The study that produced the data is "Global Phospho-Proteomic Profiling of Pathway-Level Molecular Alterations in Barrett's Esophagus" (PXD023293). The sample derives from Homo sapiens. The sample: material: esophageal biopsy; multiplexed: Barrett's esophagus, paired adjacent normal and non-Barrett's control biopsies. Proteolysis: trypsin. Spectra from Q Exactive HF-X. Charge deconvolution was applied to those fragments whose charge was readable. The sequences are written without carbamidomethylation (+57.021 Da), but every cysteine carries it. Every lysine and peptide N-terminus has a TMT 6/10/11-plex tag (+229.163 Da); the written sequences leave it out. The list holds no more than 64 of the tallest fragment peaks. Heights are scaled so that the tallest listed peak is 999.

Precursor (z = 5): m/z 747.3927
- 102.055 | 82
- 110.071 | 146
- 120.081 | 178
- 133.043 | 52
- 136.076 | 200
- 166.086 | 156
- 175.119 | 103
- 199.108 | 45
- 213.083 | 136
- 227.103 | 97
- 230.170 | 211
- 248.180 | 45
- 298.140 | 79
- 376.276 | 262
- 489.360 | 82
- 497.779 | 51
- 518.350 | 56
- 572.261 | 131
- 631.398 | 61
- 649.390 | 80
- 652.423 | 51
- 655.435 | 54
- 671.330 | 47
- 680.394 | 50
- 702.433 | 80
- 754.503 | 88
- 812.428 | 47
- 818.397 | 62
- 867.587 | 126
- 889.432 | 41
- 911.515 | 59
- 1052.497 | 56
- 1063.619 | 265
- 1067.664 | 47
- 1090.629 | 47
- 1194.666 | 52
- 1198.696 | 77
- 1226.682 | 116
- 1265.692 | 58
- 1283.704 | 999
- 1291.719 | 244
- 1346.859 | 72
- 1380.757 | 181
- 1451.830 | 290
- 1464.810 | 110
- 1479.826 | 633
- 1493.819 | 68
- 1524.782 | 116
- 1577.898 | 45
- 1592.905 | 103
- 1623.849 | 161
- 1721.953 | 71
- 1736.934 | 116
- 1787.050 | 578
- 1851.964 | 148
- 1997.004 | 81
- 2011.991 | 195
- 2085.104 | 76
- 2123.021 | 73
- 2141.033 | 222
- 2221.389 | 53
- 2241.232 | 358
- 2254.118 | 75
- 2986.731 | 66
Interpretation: AKFEEYGPVIECDIVKDYAFVHMER (firm)
Precursor error: -0.8 ppm
Matched intensity: 60%
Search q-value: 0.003
Order not shown by the fragments: A1-E5, K16-D17, H22-E24
Assignments:
- 102.055 | 82 imm E
- 110.071 | 146 imm H
- 120.081 | 178 imm F
- 133.043 | 52 imm C(cam)
- 136.076 | 200 imm Y
- 166.086 | 156 unassigned
- 175.119 | 103 y1
- 199.108 | 45 unassigned
- 213.083 | 136 unassigned
- 227.103 | 97 unassigned
- 230.170 | 211 cleaved tag
- 248.180 | 45 unassigned
- 298.140 | 79 unassigned
- 376.276 | 262 unassigned
- 489.360 | 82 unassigned
- 497.779 | 51 unassigned
- 518.350 | 56 unassigned
- 572.261 | 131 y4
- 631.398 | 61 unassigned
- 649.390 | 80 unassigned
- 652.423 | 51 unassigned
- 655.435 | 54 unassigned
- 671.330 | 47 y5
- 680.394 | 50 unassigned
- 702.433 | 80 unassigned
- 754.503 | 88 unassigned
- 812.428 | 47 y11^2
- 818.397 | 62 y6
- 867.587 | 126 unassigned
- 889.432 | 41 y7
- 911.515 | 59 unassigned
- 1052.497 | 56 y8
- 1063.619 | 265 b5
- 1067.664 | 47 unassigned
- 1090.629 | 47 unassigned
- 1194.666 | 52 unassigned
- 1198.696 | 77 unassigned
- 1226.682 | 116 b6
- 1265.692 | 58 b7-H2O
- 1283.704 | 999 b7
- 1291.719 | 244 unassigned
- 1346.859 | 72 unassigned
- 1380.757 | 181 b8
- 1451.830 | 290 a9
- 1464.810 | 110 unassigned
- 1479.826 | 633 b9
- 1493.819 | 68 unassigned
- 1524.782 | 116 y10
- 1577.898 | 45 unassigned
- 1592.905 | 103 b10
- 1623.849 | 161 y11
- 1721.953 | 71 b11
- 1736.934 | 116 y12
- 1787.050 | 578 unassigned
- 1851.964 | 148 y13
- 1997.004 | 81 b13
- 2011.991 | 195 y14
- 2085.104 | 76 unassigned
- 2123.021 | 73 y15-H2O
- 2141.033 | 222 y15
- 2221.389 | 53 unassigned
- 2241.232 | 358 unassigned
- 2254.118 | 75 y16
- 2986.731 | 66 unassigned